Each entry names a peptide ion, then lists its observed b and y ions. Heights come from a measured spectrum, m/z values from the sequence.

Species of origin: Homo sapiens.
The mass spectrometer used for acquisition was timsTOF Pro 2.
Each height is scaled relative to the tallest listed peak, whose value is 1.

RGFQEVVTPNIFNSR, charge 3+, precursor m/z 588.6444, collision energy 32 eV
• 459.246|1.000 <b(8)^2+>
• 618.299|0.930 <b(5)>
• 847.442|0.768 <y(7)>
• 424.225|0.752 <y(7)^2+>
• 816.436|0.736 <b(7)>
• 717.368|0.725 <b(6)>
• 523.262|0.640 <y(4)>
• 636.346|0.570 <y(5)>
• 359.188|0.558 <b(6)^2+>
• 750.389|0.461 <y(6)>
• 489.257|0.442 <b(4)>
• 361.198|0.422 <b(3)>
• 917.484|0.314 <b(8)>
• 1128.580|0.275 <b(10)>
• 309.653|0.267 <b(5)^2+>
• 948.490|0.264 <y(8)>
• 1047.558|0.155 <y(9)>
• 474.749|0.132 <y(8)^2+>

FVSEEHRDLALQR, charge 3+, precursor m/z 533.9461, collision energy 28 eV
• 677.347|1.000 <y(11)^2+>
• 726.881|0.472 <y(12)^2+>
• 504.789|0.354 <y(8)^2+>
• 436.259|0.330 <y(7)^2+>
• 569.310|0.283 <y(9)^2+>
• 600.383|0.281 <y(5)>
• 633.831|0.220 <y(10)^2+>
• 334.176|0.215 <b(3)>
• 487.299|0.161 <y(4)>
• 1113.532|0.141 <b(9)>
• 729.320|0.117 <b(6)>

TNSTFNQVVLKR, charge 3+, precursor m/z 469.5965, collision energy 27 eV
• 416.298|1.000 <y(3)>
• 303.214|0.970 <y(2)>
• 502.306|0.947 <y(8)^2+>
• 428.772|0.940 <y(7)^2+>
• 515.366|0.917 <y(4)>
• 596.346|0.880 <y(10)^2+>
• 258.187|0.850 <y(4)^2+>
• 552.830|0.827 <y(9)^2+>
• 614.435|0.654 <y(5)>
• 856.536|0.451 <y(7)>

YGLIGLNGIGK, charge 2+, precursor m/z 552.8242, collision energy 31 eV
• 658.388|1.000 <y(7)>
• 941.578|0.582 <y(10)>
• 334.176|0.400 <b(3)>
• 884.556|0.382 <y(9)>
• 771.472|0.364 <y(8)>
• 488.283|0.321 <y(5)>
• 504.282|0.321 <b(5)>
• 601.367|0.309 <y(6)>
• 901.514|0.270 <b(9)>
• 221.092|0.251 <b(2)>
• 374.240|0.194 <y(4)>
• 788.430|0.055 <b(8)>
• 731.409|0.027 <b(7)>

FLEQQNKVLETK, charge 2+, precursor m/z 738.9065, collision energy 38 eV
• 1216.653|1.000 <y(10)>
• 589.356|0.907 <y(5)>
• 261.160|0.721 <b(2)>
• 377.203|0.640 <y(3)>
• 518.261|0.627 <b(4)>
• 490.287|0.621 <y(4)>
• 987.526|0.609 <b(8)>
• 390.202|0.584 <b(3)>
• 646.320|0.546 <b(5)>
• 888.457|0.528 <b(7)>
• 1087.611|0.509 <y(9)>
• 959.552|0.503 <y(8)>
• 831.493|0.472 <y(7)>
• 1229.652|0.329 <b(10)>
• 1100.610|0.180 <b(9)>

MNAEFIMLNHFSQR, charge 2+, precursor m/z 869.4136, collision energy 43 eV
• 317.128|1.000 <b(3)>
• 901.464|0.837 <y(7)>
• 788.380|0.808 <y(6)>
• 390.210|0.763 <y(3)>
• 537.278|0.733 <y(4)>
• 593.239|0.719 <b(5)>
• 1032.504|0.711 <y(8)>
• 706.323|0.607 <b(6)>
• 674.337|0.593 <y(5)>
• 1292.657|0.585 <y(10)>
• 1421.699|0.489 <y(11)>
• 950.447|0.474 <b(8)>
• 1145.588|0.459 <y(9)>
• 1492.737|0.437 <y(12)>

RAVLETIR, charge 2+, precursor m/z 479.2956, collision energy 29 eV
• 440.298|1.000 <b(4)>
• 730.446|0.803 <y(6)>
• 569.341|0.649 <b(5)>
• 670.388|0.640 <b(6)>
• 631.377|0.557 <y(5)>
• 389.251|0.469 <y(3)>
• 801.483|0.438 <y(7)>
• 783.472|0.426 <b(7)>
• 518.293|0.373 <y(4)>

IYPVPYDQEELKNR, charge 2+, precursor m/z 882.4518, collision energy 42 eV
• 848.419|1.000 <b(7)>
• 417.257|0.681 <y(3)>
• 277.155|0.638 <b(2)>
• 1194.575|0.633 <y(9)>
• 374.207|0.584 <b(3)>
• 473.276|0.401 <b(4)>
• 1291.628|0.391 <y(10)>
• 1031.512|0.329 <y(8)>
• 1487.749|0.271 <y(12)>
• 1347.647|0.179 <b(11)>
• 916.485|0.155 <y(7)>